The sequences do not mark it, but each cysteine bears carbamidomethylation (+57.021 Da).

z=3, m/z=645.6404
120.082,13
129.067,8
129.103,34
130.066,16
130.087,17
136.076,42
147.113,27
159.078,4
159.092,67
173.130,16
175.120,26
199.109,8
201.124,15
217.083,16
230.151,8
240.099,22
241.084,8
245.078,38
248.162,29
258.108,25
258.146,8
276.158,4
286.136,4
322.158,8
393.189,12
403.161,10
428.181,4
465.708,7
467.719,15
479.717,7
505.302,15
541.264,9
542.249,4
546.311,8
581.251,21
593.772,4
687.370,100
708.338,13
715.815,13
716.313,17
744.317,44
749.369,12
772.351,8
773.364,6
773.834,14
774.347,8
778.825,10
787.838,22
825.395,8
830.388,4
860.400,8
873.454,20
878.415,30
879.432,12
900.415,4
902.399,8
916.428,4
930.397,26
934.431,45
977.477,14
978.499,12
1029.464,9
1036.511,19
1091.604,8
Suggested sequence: M[Oxidation]RPPE[Dehydrated]YWVEEDGSITK
Match probability: 0.75
Other possibilities: none close
Measured neutral mass: 1933.899 Da
Marked peaks: 129.103 is y1-H2O; 130.087 is y1-NH3; 136.076 is Y immonium; 147.113 is y1; 159.092 is W immonium; 230.151 is y2-H2O; 248.162 is y2; 258.146 is GSI internal; 286.136 is b2-H2O; 479.717 is b7^2; 505.302 is y5; 593.772 is b9^2; 715.815 is b11^2; 716.313 is b11^2 iso1; 744.317 is b12^2; 749.369 is y7; 772.351 is b6; 778.825 is b13-H2O^2; 787.838 is b13^2; 860.400 is y8-H2O; 878.415 is y8; 977.477 is y9

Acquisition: Biological source: Arabidopsis thaliana. Sample details: strain: Col-0; genotype: wild type; material: seedlings (cotyledons); treatment: lincomycin; time: 6 days after sowing; extract: soluble protein fraction. Protease used: trypsin. The spectra were recorded on Q Exactive.